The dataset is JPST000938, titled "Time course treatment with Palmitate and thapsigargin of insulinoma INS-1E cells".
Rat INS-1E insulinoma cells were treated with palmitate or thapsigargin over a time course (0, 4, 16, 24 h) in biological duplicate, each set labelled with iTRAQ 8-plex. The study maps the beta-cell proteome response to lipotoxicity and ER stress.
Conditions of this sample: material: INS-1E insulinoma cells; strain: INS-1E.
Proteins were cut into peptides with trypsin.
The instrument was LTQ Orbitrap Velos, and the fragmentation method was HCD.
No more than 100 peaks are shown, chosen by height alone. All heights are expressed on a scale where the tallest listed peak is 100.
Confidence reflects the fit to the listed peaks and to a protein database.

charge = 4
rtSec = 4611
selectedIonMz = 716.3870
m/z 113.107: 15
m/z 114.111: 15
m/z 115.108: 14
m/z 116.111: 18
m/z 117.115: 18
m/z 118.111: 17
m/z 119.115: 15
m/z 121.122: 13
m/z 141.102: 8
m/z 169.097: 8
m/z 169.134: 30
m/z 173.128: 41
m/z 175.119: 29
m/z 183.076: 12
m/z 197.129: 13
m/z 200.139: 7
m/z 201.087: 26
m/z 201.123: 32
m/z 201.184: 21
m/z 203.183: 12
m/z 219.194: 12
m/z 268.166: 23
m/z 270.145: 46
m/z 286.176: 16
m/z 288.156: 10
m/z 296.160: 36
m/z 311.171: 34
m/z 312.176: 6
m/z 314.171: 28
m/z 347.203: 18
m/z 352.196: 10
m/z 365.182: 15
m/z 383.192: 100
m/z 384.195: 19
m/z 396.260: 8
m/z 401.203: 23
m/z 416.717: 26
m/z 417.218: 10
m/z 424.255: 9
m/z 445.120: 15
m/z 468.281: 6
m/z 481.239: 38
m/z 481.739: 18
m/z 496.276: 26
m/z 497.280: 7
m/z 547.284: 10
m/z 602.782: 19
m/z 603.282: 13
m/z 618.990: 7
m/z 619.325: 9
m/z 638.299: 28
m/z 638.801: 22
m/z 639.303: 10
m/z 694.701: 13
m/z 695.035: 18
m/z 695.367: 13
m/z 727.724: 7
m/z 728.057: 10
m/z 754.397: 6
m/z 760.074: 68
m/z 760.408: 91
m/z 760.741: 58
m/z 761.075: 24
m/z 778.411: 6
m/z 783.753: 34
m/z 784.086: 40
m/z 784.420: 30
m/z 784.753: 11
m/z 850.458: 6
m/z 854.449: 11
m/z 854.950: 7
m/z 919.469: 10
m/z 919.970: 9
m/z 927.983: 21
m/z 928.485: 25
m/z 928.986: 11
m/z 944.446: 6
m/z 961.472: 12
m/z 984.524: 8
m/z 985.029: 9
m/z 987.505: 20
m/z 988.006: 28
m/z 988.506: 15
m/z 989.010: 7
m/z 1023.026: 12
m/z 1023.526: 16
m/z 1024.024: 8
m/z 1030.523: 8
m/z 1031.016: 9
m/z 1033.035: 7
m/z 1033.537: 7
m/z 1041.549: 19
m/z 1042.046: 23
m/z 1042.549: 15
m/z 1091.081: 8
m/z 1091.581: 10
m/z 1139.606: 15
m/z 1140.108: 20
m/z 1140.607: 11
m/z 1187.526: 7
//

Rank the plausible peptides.
1. [Acetyl]-ASLSLAPVNIFK[iTRAQ8plex]AGADEERAETAR (confidence 99%)

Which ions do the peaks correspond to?
113.107 = reporter | 114.111 = reporter | 115.108 = reporter | 116.111 = reporter | 117.115 = reporter | 118.111 = reporter | 119.115 = reporter | 121.122 = reporter | 141.102 = int. AP-CO | 169.097 = int. AP | 169.134 = int. PV-CO | 173.128 = int. SL-CO | 175.119 = y1 | 183.076 = b2-H2O | 197.129 = int. PV | 201.087 = b2 | 201.123 = int. SL | 268.166 = int. APV | 270.145 = int. SLS-H2O | 286.176 = a3 | 288.156 = int. SLS | 296.160 = b3-H2O | 311.171 = int. PVN | 312.176 = int. PVN M+1 | 314.171 = b3 | 347.203 = y3 | 352.196 = y6++ | 401.203 = b4 | 416.717 = y7++ | 417.218 = y7++ M+1 | 424.255 = int. PVNI | 481.239 = y8++ | 481.739 = y8++ M+1 | 496.276 = b5-H2O | 497.280 = b5-H2O M+1 | 547.284 = y5 | 602.782 = y11++ | 603.282 = y11++ M+1 | 618.990 = y14+++ | 619.325 = y14+++ M+1 | 638.299 = y12++ | 638.801 = y12++ M+1 | 639.303 = y12++ M+2 | 694.701 = y16+++ | 695.035 = y16+++ M+1 | 695.367 = y16+++ M+2 | 727.724 = y17+++ | 728.057 = y17+++ M+1 | 760.074 = y18+++ | 760.408 = y18+++ M+1 | 760.741 = y18+++ M+2 | 761.075 = y18+++ M+3 | 783.753 = y19+++ | 784.086 = y19+++ M+1 | 784.420 = y19+++ M+2 | 784.753 = y19+++ M+3 | 850.458 = y21+++ | 854.449 = y13++ | 854.950 = y13++ M+1 | 919.469 = y14-NH3++ | 919.970 = y14-NH3++ M+1 | 927.983 = y14++ | 928.485 = y14++ M+1 | 928.986 = y14++ M+2 | 944.446 = y8-NH3 | 961.472 = y8 | 984.524 = y15++ | 985.029 = y15++ M+1 | 1033.035 = y16-NH3++ | 1033.537 = y16-NH3++ M+1 | 1041.549 = y16++ | 1042.046 = y16++ M+1 | 1042.549 = y16++ M+2 | 1091.081 = y17++ | 1091.581 = y17++ M+1 | 1139.606 = y18++ | 1140.108 = y18++ M+1 | 1140.607 = y18++ M+2 | 1187.526 = y11-NH3

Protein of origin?
T-complex protein 1 subunit beta (Cct2, Q5XIM9, Rattus norvegicus), residues 2 to 25.

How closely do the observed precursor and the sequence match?
Taking 716.3870 as the calculated m/z, the error equals 0.0 ppm.

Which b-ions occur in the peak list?
b2, b3 and b4.

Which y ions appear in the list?
y1, y3, y5, y6, y7, y8, y11, y12, y13, y14, y15, y16, y17, y18, y19 and y21.